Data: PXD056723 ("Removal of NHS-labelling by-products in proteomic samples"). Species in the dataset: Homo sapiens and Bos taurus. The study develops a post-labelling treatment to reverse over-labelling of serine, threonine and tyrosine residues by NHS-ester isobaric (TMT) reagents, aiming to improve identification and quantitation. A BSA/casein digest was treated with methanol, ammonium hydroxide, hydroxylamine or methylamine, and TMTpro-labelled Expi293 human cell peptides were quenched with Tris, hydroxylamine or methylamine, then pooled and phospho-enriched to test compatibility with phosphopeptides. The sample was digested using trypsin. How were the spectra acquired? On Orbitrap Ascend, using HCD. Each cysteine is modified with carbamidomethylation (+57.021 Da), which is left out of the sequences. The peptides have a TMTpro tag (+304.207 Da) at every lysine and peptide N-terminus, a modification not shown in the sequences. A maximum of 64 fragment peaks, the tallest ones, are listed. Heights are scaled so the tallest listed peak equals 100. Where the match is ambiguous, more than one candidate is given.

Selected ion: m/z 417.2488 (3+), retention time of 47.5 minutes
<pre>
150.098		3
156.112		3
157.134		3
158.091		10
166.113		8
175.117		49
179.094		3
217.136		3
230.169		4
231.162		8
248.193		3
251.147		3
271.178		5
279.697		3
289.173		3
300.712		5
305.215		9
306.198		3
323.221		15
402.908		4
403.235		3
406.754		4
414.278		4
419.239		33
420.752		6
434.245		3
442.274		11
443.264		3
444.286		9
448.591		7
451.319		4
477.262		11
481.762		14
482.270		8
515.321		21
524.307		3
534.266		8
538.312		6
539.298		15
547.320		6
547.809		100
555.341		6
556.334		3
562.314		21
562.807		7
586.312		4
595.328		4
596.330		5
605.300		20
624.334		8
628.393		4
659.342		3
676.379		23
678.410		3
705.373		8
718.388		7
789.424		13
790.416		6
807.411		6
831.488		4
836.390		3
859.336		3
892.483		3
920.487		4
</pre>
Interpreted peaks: {"y(1)-NH3+": 158.091, "y(1)+": 175.117, "b(1)++": 231.162, "y(2)-NH3+": 271.178, "intact tag": 305.215, "b(3)++": 323.221, "y(3)+": 419.239, "b(6)++": 481.762, "b(2)-NH3+": 515.321, "y(4)+": 534.266, "b(7)++": 538.312, "y(5)+": 605.300, "y(6)+": 718.388, "y(7)+": 789.424, "b(5)+": 831.488}
Possible sequences:
1) RAIADMLR (0.99)
Mods: only the fixed ones
Intensity explained: 38%
Bond coverage: 7 of 7
Neutral mass: 1248.725 Da